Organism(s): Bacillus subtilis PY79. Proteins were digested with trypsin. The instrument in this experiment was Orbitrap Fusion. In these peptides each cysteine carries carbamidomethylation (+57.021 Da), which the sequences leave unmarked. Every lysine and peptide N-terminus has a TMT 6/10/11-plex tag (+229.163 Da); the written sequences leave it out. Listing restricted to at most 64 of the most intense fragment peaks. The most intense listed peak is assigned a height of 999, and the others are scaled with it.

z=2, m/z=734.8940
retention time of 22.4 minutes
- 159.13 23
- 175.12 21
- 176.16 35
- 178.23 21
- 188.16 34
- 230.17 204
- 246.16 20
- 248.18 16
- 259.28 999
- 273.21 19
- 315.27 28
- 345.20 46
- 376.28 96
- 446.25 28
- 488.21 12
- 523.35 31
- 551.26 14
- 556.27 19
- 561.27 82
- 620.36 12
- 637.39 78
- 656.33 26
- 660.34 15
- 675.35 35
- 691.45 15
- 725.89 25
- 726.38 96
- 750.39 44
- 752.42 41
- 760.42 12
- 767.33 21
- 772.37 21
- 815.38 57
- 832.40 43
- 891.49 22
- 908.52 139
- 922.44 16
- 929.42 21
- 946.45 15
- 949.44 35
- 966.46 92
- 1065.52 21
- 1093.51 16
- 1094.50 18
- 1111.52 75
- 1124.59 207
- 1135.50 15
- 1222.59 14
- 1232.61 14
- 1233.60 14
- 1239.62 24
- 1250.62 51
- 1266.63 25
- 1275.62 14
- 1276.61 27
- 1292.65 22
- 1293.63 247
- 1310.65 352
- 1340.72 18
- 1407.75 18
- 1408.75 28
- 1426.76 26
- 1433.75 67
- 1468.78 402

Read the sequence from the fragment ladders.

The precursor at m/z 734.8940, charge 2+, has a neutral mass of 1467.773 Da.

y series from the C-terminal end, starting value H2O + H+ (19.018):
y1 376.28: +357.26 = K(+229.16)
y2 523.35: +147.07 = F
y3 637.39: +114.04 = N
y4 752.42: +115.03 = D
y5 908.52: +156.10 = R
y7 1124.59: +216.07 = a mass that would fit D + T, or E + S
How far from the last y ion to MH+? 344.19 = D with the terminal +229.16

b ions read from the N-terminal end; the starting point is a proton (1.007):
b1 345.20: +344.19 = D with the terminal +229.16
b2 446.25: +101.05 = T
b3 561.27: +115.02 = D
b5 832.40: +271.13 = a mass that would fit D + R
b6 946.45: +114.05 = N
b7 1093.51: +147.06 = F
The last b ion falls 357.26 short of MH+ minus water, which corresponds to K(+229.16)

Assigned peptide DTDRDNFK, theoretical mass 1467.772 Da.

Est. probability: 0.99
Ions assigned:
ion	m/z
p	1468.78
y7	1124.59
whole tag	230.17
y5	908.52
p-NH3++	726.38
y1	376.28
b3	561.27
y3	637.39
b5-NH3	815.38
b1	345.20
b5	832.40
y4	752.42
y2	523.35
b2	446.25
p-H2O++	725.89
y5-NH3	891.49
b6-NH3	929.42
a7	1065.52
b7	1093.51
b6	946.45
int(TDRD)	488.21
y3-NH3	620.36